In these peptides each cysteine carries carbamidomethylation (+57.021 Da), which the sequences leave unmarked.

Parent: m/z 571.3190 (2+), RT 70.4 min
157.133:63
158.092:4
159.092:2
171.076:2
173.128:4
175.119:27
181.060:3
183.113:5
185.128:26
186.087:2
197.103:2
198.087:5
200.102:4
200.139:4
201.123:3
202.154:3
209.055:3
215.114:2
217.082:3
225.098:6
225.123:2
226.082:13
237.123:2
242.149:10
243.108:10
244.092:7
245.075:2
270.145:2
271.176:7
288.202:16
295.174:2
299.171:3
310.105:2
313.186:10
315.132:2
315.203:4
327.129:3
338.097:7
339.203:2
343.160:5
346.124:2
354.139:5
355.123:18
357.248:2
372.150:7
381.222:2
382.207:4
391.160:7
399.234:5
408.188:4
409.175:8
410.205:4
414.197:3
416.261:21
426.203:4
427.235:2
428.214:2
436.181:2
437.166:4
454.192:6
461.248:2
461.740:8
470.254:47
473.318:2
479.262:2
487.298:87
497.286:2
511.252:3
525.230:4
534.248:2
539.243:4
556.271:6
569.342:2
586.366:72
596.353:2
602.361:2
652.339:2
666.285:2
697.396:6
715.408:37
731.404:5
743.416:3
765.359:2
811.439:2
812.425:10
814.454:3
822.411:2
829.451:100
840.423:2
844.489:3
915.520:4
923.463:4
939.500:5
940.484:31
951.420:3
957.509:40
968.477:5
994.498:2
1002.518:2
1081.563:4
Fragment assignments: 175.12: y1, 288.20: y2, 416.26: y3, 487.30: y4, 586.37: y5, 715.41: y6, 829.45: y7, 957.51: y8, 479.26: y8^2, 185.13: b2, 313.19: b3, 556.27: b5, 158.09: y1-NH3, 271.18: y2-NH3, 399.23: y3-NH3, 569.34: y5-NH3, 697.40: y6-H2O, 811.44: y7-H2O, 812.43: y7-NH3, 939.50: y8-H2O, 940.48: y8-NH3, 470.25: y8-H2O^2, 295.17: b3-H2O, 410.21: b4-NH3, 539.24: b5-NH3, 157.13: a2, 200.10: internal AQ, 215.11: internal QN-CO, 226.08: internal NE-H2O, 242.15: internal LQ, 243.11: internal QN, 244.09: internal NE, 299.17: internal VAQ, 343.16: internal NEV, 354.14: internal QNE-H2O, 372.15: internal QNE, 414.20: internal NEVA, 428.21: internal EVAQ
Top hit: ALQNEVAQLR
Confidence in the match: confident
Mods: none
Formula: C48H84N16O16
Monoisotopic mass: 1140.6251 Da
Matched intensity: 77%
Backbone bonds with an ion: 8 of 9
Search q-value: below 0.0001
Protein's organism: Ruegeria pomeroyi
Observed mass: 1140.623 Da
Residues the ladder does not order: A1-L2
Likely co-fragmented peptide: QVGVTGQQAIEEGLRK (3+, m/z 571.65): 473.32: y4, 602.36: y5, 731.40: y6, 844.49: y7, 915.52: y8

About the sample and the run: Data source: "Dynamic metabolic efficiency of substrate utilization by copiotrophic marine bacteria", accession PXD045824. The study covers Alteromonas macleodii and Ruegeria pomeroyi DSS-3. Conditions of this sample: strain: DSS-3; material: cells; medium: acetate. The proteins underwent trypsin digestion. The peptides were measured on Orbitrap Fusion.